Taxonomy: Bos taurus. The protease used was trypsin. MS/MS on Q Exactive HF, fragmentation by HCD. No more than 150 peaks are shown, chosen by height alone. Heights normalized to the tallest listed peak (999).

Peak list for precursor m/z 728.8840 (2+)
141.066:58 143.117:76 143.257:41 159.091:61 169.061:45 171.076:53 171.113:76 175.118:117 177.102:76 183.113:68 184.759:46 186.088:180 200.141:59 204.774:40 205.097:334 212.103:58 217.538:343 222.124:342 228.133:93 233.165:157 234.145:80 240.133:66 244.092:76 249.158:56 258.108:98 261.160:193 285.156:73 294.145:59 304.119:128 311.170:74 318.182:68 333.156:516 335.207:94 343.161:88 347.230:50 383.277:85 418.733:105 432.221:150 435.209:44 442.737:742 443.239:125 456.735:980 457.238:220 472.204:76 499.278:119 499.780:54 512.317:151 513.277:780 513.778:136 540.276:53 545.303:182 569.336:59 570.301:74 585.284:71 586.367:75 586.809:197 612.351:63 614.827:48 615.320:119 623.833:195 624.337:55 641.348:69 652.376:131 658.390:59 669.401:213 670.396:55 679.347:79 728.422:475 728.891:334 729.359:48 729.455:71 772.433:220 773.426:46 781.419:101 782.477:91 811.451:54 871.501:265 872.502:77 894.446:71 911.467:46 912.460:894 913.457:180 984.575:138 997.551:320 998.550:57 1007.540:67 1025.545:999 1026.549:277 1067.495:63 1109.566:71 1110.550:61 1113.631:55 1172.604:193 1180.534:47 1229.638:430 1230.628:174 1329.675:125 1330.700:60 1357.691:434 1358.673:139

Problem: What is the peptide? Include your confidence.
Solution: VQDERRQLQER, 99%

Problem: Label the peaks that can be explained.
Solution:
y1+ 175.118
y3+ 432.221
y4+ 545.303
y9+ 1229.638
y9++ 615.320
y10+ 1357.691
y10++ 679.347
b2+ 228.133
b3+ 343.161
b4+ 472.204
b7+ 912.460
b7++ 456.735
b8+ 1025.545
b8++ 513.277
y6-H2O+ 811.451
b7-H2O+ 894.446
b8-H2O+ 1007.540
a2+ 200.141
a8+ 997.551
internal QD 244.092
internal QE 258.108
b7++ M+1 457.238
b8++ M+1 513.778
b7+ M+1 913.457
a8+ M+1 998.550
b8+ M+1 1026.549

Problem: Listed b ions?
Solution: b2, b3, b4, b7 and b8.